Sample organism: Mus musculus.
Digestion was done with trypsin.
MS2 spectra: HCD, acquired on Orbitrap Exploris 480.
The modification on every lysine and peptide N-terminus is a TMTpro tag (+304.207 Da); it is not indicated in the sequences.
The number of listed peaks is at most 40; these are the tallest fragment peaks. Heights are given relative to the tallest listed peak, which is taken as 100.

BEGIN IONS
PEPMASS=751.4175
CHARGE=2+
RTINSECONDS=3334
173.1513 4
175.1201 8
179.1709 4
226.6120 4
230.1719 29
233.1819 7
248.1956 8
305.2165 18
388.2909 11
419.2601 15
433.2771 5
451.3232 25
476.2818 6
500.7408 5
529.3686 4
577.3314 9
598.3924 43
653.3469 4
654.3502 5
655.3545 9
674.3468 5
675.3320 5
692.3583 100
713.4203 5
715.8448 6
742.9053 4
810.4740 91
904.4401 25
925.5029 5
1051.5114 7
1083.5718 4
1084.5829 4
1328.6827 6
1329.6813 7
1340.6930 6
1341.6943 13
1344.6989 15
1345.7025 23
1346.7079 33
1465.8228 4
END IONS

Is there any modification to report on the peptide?
None.

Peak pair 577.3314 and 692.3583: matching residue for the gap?
Gap of 115.0269 observed, consistent with residue mass 115.0269 for aspartate (D).

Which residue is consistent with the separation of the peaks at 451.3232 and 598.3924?
The peaks are 147.0692 apart, matching phenylalanine (F) with residue mass 147.0684.

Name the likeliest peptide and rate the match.
NGTDPDFK (almost certain, 99%)

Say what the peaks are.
[(451.3232, "y1 +K"), (598.3924, "y2 +F"), (713.4203, "y3 +D"), (810.4740, "y4 +P"), (925.5029, "y5 +D"), (1083.5718, "y7 +GT"), (419.2601, "b1 +N"), (476.2818, "b2 +G"), (577.3314, "b3 +T"), (692.3583, "b4 +D"), (904.4401, "b6 +PD"), (1051.5114, "b7 +F"), (674.3468, "b4-H2O"), (675.3320, "b4-NH3"), (742.9053, "precursor-NH3^2"), (305.2165, "intact tag"), (1084.5829, "y7 M+1")]

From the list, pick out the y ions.
y1, y2, y3, y4, y5 and y7.

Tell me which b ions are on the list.
b1, b2, b3, b4, b6 and b7.

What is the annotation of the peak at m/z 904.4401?
The identity of the m/z 904.4401 peak is b6: the first 6 residues (NGTDPD), charge 1+.

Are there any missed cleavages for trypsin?
No.